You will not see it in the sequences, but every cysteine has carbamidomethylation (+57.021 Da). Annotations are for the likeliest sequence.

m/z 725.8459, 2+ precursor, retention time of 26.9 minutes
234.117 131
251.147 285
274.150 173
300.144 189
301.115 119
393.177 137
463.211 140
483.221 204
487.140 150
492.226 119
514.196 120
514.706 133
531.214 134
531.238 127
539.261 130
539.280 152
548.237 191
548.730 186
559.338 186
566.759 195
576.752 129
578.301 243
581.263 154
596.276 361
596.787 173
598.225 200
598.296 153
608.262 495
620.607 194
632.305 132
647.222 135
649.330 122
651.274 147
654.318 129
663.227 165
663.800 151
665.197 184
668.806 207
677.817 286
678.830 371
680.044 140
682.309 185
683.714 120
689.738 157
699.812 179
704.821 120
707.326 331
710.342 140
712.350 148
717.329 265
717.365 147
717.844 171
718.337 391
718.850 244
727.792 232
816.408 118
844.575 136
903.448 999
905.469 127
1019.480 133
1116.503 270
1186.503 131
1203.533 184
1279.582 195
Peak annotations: 393.18 y3, 531.21 b4-17, 548.24 b4, 566.76 y10(2+), 608.26 y5, 707.33 y6, 717.33 precursor-17(2+), 903.45 y8, 1279.58 y11
Sequence: K(carb)FNDPVVQSDMK (prob. 0.90)
PTMs: carbamylation on K1
Intensity explained: 23%

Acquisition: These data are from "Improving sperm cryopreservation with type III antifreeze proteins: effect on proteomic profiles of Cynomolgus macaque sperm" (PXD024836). The sample: organism: Macaca fascicularis; material: sperm. Digestion protease: trypsin. The spectra were recorded on timsTOF Pro.